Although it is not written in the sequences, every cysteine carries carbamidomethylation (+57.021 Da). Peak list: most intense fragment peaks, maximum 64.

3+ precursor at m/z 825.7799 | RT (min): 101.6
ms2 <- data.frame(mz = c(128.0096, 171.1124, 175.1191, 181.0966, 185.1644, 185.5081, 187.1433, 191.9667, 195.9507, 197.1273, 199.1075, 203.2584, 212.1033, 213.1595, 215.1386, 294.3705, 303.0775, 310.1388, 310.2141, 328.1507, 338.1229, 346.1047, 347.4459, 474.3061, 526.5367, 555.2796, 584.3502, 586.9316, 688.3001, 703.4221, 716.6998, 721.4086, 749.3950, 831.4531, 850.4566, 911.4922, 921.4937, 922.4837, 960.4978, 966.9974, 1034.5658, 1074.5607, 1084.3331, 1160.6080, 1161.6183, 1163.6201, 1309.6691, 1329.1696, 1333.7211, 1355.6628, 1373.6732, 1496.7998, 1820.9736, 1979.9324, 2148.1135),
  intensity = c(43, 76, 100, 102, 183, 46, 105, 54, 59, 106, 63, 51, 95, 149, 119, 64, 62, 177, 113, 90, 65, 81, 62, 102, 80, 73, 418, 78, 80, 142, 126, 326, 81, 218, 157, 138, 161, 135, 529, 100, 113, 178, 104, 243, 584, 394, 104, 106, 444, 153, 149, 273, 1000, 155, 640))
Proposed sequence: LTIPTEPNLYK[Acetyl]ELAEHPNVVR
Reliability: high, 90%
PTMs: acetylation on K11
Monoisotopic mass: 2474.3169 Da
Precursor error: +0.4 ppm
Intensity explained: 55%
Bonds covered: 12 of 20
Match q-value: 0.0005
Measured neutral mass: 2474.318 Da
Fragment annotation: 171.1124 PT-CO internal, 175.1191 y1, 181.0966 PT-H2O internal, 187.1433 a2, 197.1273 b2-H2O, 199.1075 PT internal, 212.1033 PN internal, 215.1386 b2, 310.1388 PTE-H2O internal, 310.2141 b3-H2O, 328.1507 PTE internal, 584.3502 y5, 721.4086 y6, 850.4566 y7, 921.4937 y8, 966.9974 y16-NH3^2, 1034.5658 y9, 1074.5607 y18^2, 1163.6201 y10, 1333.7211 y11, 1496.7998 y12, 1820.9736 y15, 2148.1135 y18

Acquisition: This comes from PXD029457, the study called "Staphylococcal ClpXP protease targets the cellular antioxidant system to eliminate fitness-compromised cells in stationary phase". The sample was taken from Staphylococcus aureus. Protein digestion was performed with trypsin. Tandem mass spectra were obtained on Orbitrap Fusion Lumos.